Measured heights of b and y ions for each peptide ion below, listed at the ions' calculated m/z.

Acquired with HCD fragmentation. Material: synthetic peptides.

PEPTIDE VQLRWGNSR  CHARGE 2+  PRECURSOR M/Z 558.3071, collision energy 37
<pre>
x=175.1190 y=1000 (y1)
x=619.2947 y=930 (y5)
x=228.1343 y=915 (b2)
x=433.2154 y=423 (y4)
x=854.4631 y=266 (b7)
x=497.3195 y=231 (b4)
x=941.4952 y=155 (b8)
x=508.7729 y=142 (y8^2+)
x=341.2183 y=123 (b3)
x=444.7436 y=111 (y7^2+)
x=262.1510 y=94 (y2)
x=471.2512 y=64 (b8^2+)
</pre>

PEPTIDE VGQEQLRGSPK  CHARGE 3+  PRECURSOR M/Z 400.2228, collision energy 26
<pre>
x=550.2964 y=1000 (y10^2+)
x=521.7856 y=125 (y9^2+)
x=457.7563 y=94 (y8^2+)
x=244.1656 y=65 (y2)
x=157.0972 y=46 (b2)
x=914.5054 y=44 (y8)
x=785.4628 y=26 (y7)
x=393.2350 y=25 (y7^2+)
x=657.4042 y=16 (y6)
x=544.3202 y=14 (y5)
x=388.2191 y=10 (y4)
x=329.2057 y=8 (y6^2+)
x=147.1128 y=6 (y1)
x=285.1557 y=5 (b3)
x=331.1976 y=3 (y3)
x=272.6637 y=3 (y5^2+)
</pre>

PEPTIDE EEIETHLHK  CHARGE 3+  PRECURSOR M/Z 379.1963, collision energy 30
<pre>
x=635.3624 y=1000 (y5)
x=284.1717 y=963 (y2)
x=318.1848 y=802 (y5^2+)
x=382.7061 y=793 (y6^2+)
x=147.1128 y=773 (y1)
x=764.4050 y=738 (y6)
x=397.2558 y=717 (y3)
x=439.2481 y=663 (y7^2+)
x=534.3147 y=505 (y4)
x=267.6610 y=359 (y4^2+)
x=259.0925 y=140 (b2)
x=503.7694 y=23 (y8^2+)
</pre>

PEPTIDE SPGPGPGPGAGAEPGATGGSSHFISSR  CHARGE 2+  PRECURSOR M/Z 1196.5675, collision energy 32
<pre>
x=1104.5250 y=1000 (y25^2+)
x=1360.6604 y=874 (y14)
x=1076.0143 y=661 (y24^2+)
x=998.9772 y=578 (y22^2+)
x=1153.0514 y=284 (y26^2+)
x=1617.7616 y=233 (y17)
x=921.9401 y=214 (y20^2+)
x=1032.4745 y=209 (b13)
x=349.1830 y=178 (y3)
x=1027.4879 y=152 (y23^2+)
x=1135.5491 y=141 (y11)
x=1489.7030 y=134 (y15)
x=1842.8729 y=131 (y20)
x=609.3355 y=125 (y5)
x=1034.5013 y=122 (y10)
x=462.2671 y=107 (y4)
x=775.3734 y=81 (b10)
x=1688.7987 y=79 (y18)
x=550.2620 y=74 (b7)
x=175.1190 y=74 (y1)
x=1560.7401 y=70 (y16)
x=833.4265 y=68 (y7)
x=746.3944 y=67 (y6)
x=903.4319 y=55 (b12)
x=262.1510 y=49 (y2)
x=1206.5862 y=49 (y12)
x=1899.8944 y=46 (y21)
x=977.4799 y=41 (y9)
x=242.1135 y=41 (b3)
x=920.4584 y=41 (y8)
x=1996.9471 y=39 (y22)
x=1263.6077 y=38 (y13)
x=1745.8202 y=37 (y19)
x=396.1878 y=35 (b5)
x=339.1663 y=33 (b4)
x=185.0921 y=31 (b2)
x=1257.5858 y=25 (b16)
x=704.3362 y=20 (b9)
x=745.3552 y=20 (y15^2+)
x=832.3948 y=17 (b11)
x=950.4508 y=15 (y21^2+)
</pre>

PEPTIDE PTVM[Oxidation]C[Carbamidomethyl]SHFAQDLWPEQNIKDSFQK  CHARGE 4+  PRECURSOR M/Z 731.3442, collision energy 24
<pre>
x=667.3409 y=1000 (y11^2+)
x=645.7657 y=636 (b11^2+)
x=702.3077 y=520 (b12^2+)
x=760.3806 y=492 (y12^2+)
x=524.2230 y=297 (b9^2+)
x=795.3474 y=239 (b13^2+)
x=908.7563 y=236 (y22^3+)
x=488.7044 y=234 (b8^2+)
x=588.2523 y=222 (b10^2+)
x=415.1702 y=213 (b7^2+)
x=752.3937 y=212 (y6)
x=942.4389 y=196 (y23^3+)
x=874.4361 y=188 (y14^2+)
x=1333.6747 y=184 (y11)
x=816.9227 y=177 (y13^2+)
x=973.9839 y=175 (y16^2+)
x=199.1077 y=169 (b2)
x=938.4654 y=159 (y15^2+)
x=147.1128 y=133 (y1)
x=875.7335 y=116 (y21^3+)
x=554.2933 y=104 (y9^2+)
x=509.2718 y=101 (y4)
x=1047.5182 y=84 (y17^2+)
x=829.3331 y=82 (b7)
x=624.2988 y=80 (y5)
x=698.6812 y=71 (y17^3+)
x=826.7217 y=51 (y20^3+)
x=1403.6083 y=51 (b12)
x=618.8146 y=48 (y10^2+)
x=275.1714 y=45 (y2)
x=805.3683 y=42 (b20^3+)
x=865.4778 y=42 (y7)
x=1029.4458 y=40 (b17^2+)
x=445.2115 y=37 (b4)
x=376.7005 y=34 (y6^2+)
</pre>

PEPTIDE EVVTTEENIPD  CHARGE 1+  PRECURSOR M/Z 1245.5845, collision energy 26
<pre>
x=1015.4942 y=1000 (b9)
x=902.4102 y=518 (b8)
x=788.3672 y=207 (b7)
x=659.3246 y=128 (b6)
x=587.2672 y=119 (y5)
x=231.0975 y=67 (y2)
x=328.1867 y=54 (b3)
x=429.2344 y=48 (b4)
x=817.3574 y=44 (y7)
x=530.2820 y=37 (b5)
</pre>